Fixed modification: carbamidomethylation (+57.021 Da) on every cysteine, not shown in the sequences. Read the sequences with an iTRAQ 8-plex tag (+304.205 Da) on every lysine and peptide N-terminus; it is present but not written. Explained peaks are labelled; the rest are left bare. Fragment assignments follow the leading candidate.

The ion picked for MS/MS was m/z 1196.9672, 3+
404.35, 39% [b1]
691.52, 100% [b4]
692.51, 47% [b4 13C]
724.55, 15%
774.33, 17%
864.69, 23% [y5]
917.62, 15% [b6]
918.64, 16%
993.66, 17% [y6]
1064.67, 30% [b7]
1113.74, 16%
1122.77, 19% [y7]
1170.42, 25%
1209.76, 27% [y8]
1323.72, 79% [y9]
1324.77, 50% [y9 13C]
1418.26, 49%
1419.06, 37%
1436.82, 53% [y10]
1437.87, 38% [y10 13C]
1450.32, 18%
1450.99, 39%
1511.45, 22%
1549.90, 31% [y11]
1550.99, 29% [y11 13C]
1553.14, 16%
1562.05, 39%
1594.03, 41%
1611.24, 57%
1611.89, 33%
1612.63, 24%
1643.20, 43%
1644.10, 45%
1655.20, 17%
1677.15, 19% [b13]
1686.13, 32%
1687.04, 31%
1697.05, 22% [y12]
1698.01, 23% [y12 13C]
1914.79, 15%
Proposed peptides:
1) VTGEPEM(+15.99)IGTEVISEFLINSEESKVAR (very high)
Chemical formula: C142[13C]14H258N38[15N]2O53S | Theoretical neutral mass: 3587.8854 Da | Precursor error: -1.6 ppm | Bond coverage: 13 of 26 | Source protein: Trafficking protein particle complex subunit 8 (Trappc8, F1M9W9) | Protein positions: 802-828 | Observed mass: 3587.880 Da

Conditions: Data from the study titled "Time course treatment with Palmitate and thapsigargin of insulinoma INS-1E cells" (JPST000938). Sampled organism(s): Rattus rattus. Proteins digested, iTRAQ 8-plex labelled, pooled, fractionated by liquid chromatography (fractions each run separately), analysed by LC-MS/MS on LTQ Orbitrap Velos. Experimental condition: material: INS-1E insulinoma cells; strain: INS-1E. Proteins were cut into peptides with trypsin. Tandem mass spectra were obtained on LTQ Orbitrap Velos by means of CID fragmentation. The fragment scans are low resolution (about ±0.5 m/z).